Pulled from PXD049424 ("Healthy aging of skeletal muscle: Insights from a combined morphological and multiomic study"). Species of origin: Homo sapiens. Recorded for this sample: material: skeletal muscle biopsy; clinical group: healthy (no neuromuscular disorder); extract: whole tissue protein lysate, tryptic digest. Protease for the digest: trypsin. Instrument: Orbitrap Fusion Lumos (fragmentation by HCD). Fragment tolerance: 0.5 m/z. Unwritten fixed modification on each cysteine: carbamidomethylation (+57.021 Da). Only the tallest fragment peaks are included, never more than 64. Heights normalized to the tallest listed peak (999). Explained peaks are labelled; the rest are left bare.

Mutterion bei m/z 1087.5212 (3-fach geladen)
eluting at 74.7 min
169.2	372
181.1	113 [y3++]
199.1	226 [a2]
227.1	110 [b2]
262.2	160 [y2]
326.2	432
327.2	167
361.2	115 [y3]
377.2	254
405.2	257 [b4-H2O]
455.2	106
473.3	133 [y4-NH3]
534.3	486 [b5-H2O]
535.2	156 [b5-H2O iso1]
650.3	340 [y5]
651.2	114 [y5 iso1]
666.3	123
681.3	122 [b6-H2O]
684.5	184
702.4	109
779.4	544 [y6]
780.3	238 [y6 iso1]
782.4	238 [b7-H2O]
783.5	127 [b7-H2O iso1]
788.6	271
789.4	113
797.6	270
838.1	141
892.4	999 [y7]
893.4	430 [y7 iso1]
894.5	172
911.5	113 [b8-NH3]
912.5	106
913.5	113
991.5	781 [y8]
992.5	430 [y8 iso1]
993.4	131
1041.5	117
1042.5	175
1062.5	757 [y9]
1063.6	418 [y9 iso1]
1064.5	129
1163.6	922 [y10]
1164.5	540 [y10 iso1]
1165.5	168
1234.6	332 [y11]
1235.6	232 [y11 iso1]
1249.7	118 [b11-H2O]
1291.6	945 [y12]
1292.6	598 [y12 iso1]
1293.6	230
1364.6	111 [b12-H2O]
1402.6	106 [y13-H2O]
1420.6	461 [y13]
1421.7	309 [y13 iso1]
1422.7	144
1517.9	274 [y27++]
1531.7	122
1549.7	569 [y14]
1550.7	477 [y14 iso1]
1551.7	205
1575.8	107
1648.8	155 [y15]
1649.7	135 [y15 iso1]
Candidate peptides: {"EPPVEFTKPLEDQ[Deamidated]TVEEGATAVLECEVSR": "about even", "EPPVEFTKPLEDQTVEEGATAVLECEVSR at M+1": "less likely"}
The 1 Da shift has two readings: isotope or deamidation.